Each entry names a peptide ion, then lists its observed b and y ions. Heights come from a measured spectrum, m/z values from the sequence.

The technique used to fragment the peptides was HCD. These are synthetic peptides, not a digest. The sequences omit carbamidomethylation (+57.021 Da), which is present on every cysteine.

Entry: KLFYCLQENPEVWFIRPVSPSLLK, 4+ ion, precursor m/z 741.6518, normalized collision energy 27
BEGIN PEAKS
peak_mz=147.113; RelativeIntensity=31; ann=y1
peak_mz=242.186; RelativeIntensity=52; ann=b2
peak_mz=260.197; RelativeIntensity=31; ann=y2
peak_mz=356.678; RelativeIntensity=62; ann=b5++
peak_mz=389.255; RelativeIntensity=94; ann=b3
peak_mz=413.220; RelativeIntensity=21; ann=b6++
peak_mz=477.249; RelativeIntensity=42; ann=b7++
peak_mz=541.771; RelativeIntensity=42; ann=b8++
peak_mz=552.318; RelativeIntensity=104; ann=b4
peak_mz=555.356; RelativeIntensity=42; ann=y10++
peak_mz=557.366; RelativeIntensity=21; ann=y5
peak_mz=590.010; RelativeIntensity=438; ann=y15+++
peak_mz=598.792; RelativeIntensity=31; ann=b9++
peak_mz=628.024; RelativeIntensity=31; ann=y16+++
peak_mz=628.890; RelativeIntensity=125; ann=y11++
peak_mz=711.840; RelativeIntensity=21; ann=b11++
peak_mz=712.349; RelativeIntensity=188; ann=b5
peak_mz=721.930; RelativeIntensity=333; ann=y12++
peak_mz=771.464; RelativeIntensity=323; ann=y13++
peak_mz=825.433; RelativeIntensity=208; ann=b6
peak_mz=835.985; RelativeIntensity=156; ann=y14++
peak_mz=840.519; RelativeIntensity=42; ann=y8
peak_mz=884.511; RelativeIntensity=1000; ann=y15++
peak_mz=941.533; RelativeIntensity=177; ann=y16++
peak_mz=953.491; RelativeIntensity=167; ann=b7
peak_mz=996.620; RelativeIntensity=10; ann=y9
peak_mz=1006.054; RelativeIntensity=167; ann=y17++
peak_mz=1070.083; RelativeIntensity=31; ann=y18++
peak_mz=1082.534; RelativeIntensity=115; ann=b8
peak_mz=1196.577; RelativeIntensity=135; ann=b9
END PEAKS

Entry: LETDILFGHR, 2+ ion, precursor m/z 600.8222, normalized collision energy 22
BEGIN PEAKS
peak_mz=175.119; RelativeIntensity=120; ann=y1
peak_mz=243.134; RelativeIntensity=780; ann=b2
peak_mz=312.178; RelativeIntensity=80; ann=y2
peak_mz=344.182; RelativeIntensity=130; ann=b3
peak_mz=369.199; RelativeIntensity=420; ann=y3
peak_mz=371.722; RelativeIntensity=40; ann=y6++
peak_mz=429.235; RelativeIntensity=30; ann=y7++
peak_mz=459.209; RelativeIntensity=270; ann=b4
peak_mz=479.759; RelativeIntensity=1000; ann=y8++
peak_mz=516.268; RelativeIntensity=600; ann=y4
peak_mz=544.280; RelativeIntensity=410; ann=y9++
peak_mz=572.293; RelativeIntensity=290; ann=b5
peak_mz=629.352; RelativeIntensity=720; ann=y5
peak_mz=685.377; RelativeIntensity=120; ann=b6
peak_mz=742.436; RelativeIntensity=220; ann=y6
peak_mz=832.445; RelativeIntensity=50; ann=b7
peak_mz=857.463; RelativeIntensity=200; ann=y7
peak_mz=889.467; RelativeIntensity=20; ann=b8
peak_mz=958.510; RelativeIntensity=720; ann=y8
peak_mz=1026.526; RelativeIntensity=50; ann=b9
peak_mz=1087.553; RelativeIntensity=60; ann=y9
END PEAKS

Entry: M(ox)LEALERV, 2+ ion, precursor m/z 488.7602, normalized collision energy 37
BEGIN PEAKS
peak_mz=118.086; RelativeIntensity=20; ann=y1
peak_mz=261.127; RelativeIntensity=230; ann=b2
peak_mz=274.187; RelativeIntensity=210; ann=y2
peak_mz=390.169; RelativeIntensity=150; ann=b3
peak_mz=403.230; RelativeIntensity=240; ann=y3
peak_mz=461.206; RelativeIntensity=10; ann=b4
peak_mz=516.314; RelativeIntensity=280; ann=y4
peak_mz=587.351; RelativeIntensity=790; ann=y5
peak_mz=716.394; RelativeIntensity=1000; ann=y6
peak_mz=829.478; RelativeIntensity=250; ann=y7
END PEAKS

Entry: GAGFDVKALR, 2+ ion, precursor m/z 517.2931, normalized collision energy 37
BEGIN PEAKS
peak_mz=129.066; RelativeIntensity=280; ann=b2
peak_mz=175.119; RelativeIntensity=300; ann=y1
peak_mz=186.087; RelativeIntensity=250; ann=b3
peak_mz=288.203; RelativeIntensity=100; ann=y2
peak_mz=293.705; RelativeIntensity=180; ann=y5++
peak_mz=333.156; RelativeIntensity=20; ann=b4
peak_mz=351.219; RelativeIntensity=180; ann=y6++
peak_mz=359.240; RelativeIntensity=470; ann=y3
peak_mz=424.753; RelativeIntensity=180; ann=y7++
peak_mz=448.183; RelativeIntensity=40; ann=b5
peak_mz=453.264; RelativeIntensity=380; ann=y8++
peak_mz=487.335; RelativeIntensity=870; ann=y4
peak_mz=488.782; RelativeIntensity=130; ann=y9++
peak_mz=547.251; RelativeIntensity=20; ann=b6
peak_mz=586.404; RelativeIntensity=770; ann=y5
peak_mz=701.430; RelativeIntensity=1000; ann=y6
peak_mz=746.383; RelativeIntensity=20; ann=b8
peak_mz=848.499; RelativeIntensity=140; ann=y7
peak_mz=905.520; RelativeIntensity=380; ann=y8
END PEAKS

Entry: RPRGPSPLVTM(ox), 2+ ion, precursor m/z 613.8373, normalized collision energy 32
BEGIN PEAKS
peak_mz=166.053; RelativeIntensity=892; ann=y1
peak_mz=254.161; RelativeIntensity=392; ann=b2
peak_mz=267.101; RelativeIntensity=1000; ann=y2
peak_mz=410.262; RelativeIntensity=189; ann=b3
peak_mz=431.256; RelativeIntensity=676; ann=b8++
peak_mz=480.791; RelativeIntensity=1000; ann=b9++
peak_mz=531.314; RelativeIntensity=973; ann=b10++
peak_mz=576.306; RelativeIntensity=189; ann=y5
peak_mz=651.369; RelativeIntensity=81; ann=b6
peak_mz=817.412; RelativeIntensity=68; ann=y8
peak_mz=861.505; RelativeIntensity=189; ann=b8
peak_mz=960.574; RelativeIntensity=257; ann=b9
peak_mz=973.514; RelativeIntensity=230; ann=y9
peak_mz=1070.566; RelativeIntensity=243; ann=y10
END PEAKS

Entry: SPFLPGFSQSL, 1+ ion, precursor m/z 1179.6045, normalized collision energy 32
BEGIN PEAKS
peak_mz=132.102; RelativeIntensity=10; ann=y1
peak_mz=185.092; RelativeIntensity=110; ann=b2
peak_mz=219.134; RelativeIntensity=10; ann=y2
peak_mz=332.160; RelativeIntensity=520; ann=b3
peak_mz=347.193; RelativeIntensity=30; ann=y3
peak_mz=434.225; RelativeIntensity=40; ann=y4
peak_mz=445.245; RelativeIntensity=150; ann=b4
peak_mz=542.297; RelativeIntensity=20; ann=b5
peak_mz=581.293; RelativeIntensity=30; ann=y5
peak_mz=599.319; RelativeIntensity=20; ann=b6
peak_mz=638.314; RelativeIntensity=10; ann=y6
peak_mz=735.367; RelativeIntensity=1000; ann=y7
peak_mz=746.387; RelativeIntensity=40; ann=b7
peak_mz=833.419; RelativeIntensity=10; ann=b8
peak_mz=848.451; RelativeIntensity=100; ann=y8
peak_mz=961.478; RelativeIntensity=10; ann=b9
END PEAKS